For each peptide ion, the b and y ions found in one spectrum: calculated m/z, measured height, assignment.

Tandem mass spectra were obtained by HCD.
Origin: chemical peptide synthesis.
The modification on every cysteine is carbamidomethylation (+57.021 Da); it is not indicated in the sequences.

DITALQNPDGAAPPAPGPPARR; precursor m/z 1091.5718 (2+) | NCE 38
(175.119,24) = y1,(229.118,17) = b2,(330.166,25) = b3,(331.220,1) = y2,(401.203,32) = b4
(514.287,14) = b5,(543.812,6) = y11++,(579.331,7) = y12++,(596.363,4) = y5,(607.841,100) = y13++
(642.346,3) = b6,(653.384,2) = y6,(665.355,2) = y14++,(713.881,16) = y15++,(750.437,10) = y7
(756.389,3) = b7,(770.903,6) = y16++,(821.474,2) = y8,(834.932,3) = y17++,(891.474,3) = y18++
(918.527,6) = y9,(926.992,4) = y19++,(977.516,3) = y20++,(1015.580,14) = y10,(1034.058,14) = y21++
(1086.617,2) = y11,(1214.675,9) = y13,(1426.755,2) = y15

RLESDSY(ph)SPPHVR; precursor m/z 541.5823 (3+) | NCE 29
(175.119,11) = y1,(206.127,3) = y3++,(254.653,11) = y4++,(270.192,4) = b2,(274.187,9) = y2
(303.180,100) = y5++,(346.696,23) = y6++,(399.235,12) = b3,(411.246,13) = y3,(466.181,3) = b7++
(468.210,4) = y7++,(486.267,6) = b4,(508.299,96) = y4,(509.698,9) = b8++,(511.726,14) = y8++
(601.294,49) = b5,(605.352,91) = y5,(612.756,1) = y10++,(675.280,8) = b11++,(688.326,41) = b6
(692.384,35) = y6,(724.814,2) = b12++,(931.356,29) = b7,(935.414,7) = y7,(1018.388,53) = b8
(1022.445,2) = y8

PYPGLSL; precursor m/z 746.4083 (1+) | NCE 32
(219.134,7) = y2,(261.123,12) = b2,(332.218,3) = y3,(389.239,2) = y4,(415.198,6) = b4
(486.292,100) = y5,(528.282,6) = b5,(615.314,2) = b6,(649.356,9) = y6

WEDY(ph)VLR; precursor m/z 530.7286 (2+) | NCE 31
(175.119,32) = y1,(288.203,13) = y2,(316.129,7) = b2,(387.271,8) = y3,(630.301,23) = y4
(745.328,100) = y5,(874.371,37) = y6

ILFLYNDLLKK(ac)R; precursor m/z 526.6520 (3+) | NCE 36
(175.119,24) = y1,(227.175,37) = b2,(345.224,18) = y2,(350.247,4) = y5++,(374.244,15) = b3
(464.782,31) = y7++,(473.319,44) = y3,(546.314,100) = y8++,(586.404,45) = y4,(602.856,44) = y9++
(676.390,62) = y10++,(699.488,54) = y5,(732.932,12) = y11++,(814.515,52) = y6,(928.557,86) = y7
(1091.621,86) = y8,(1204.705,13) = y9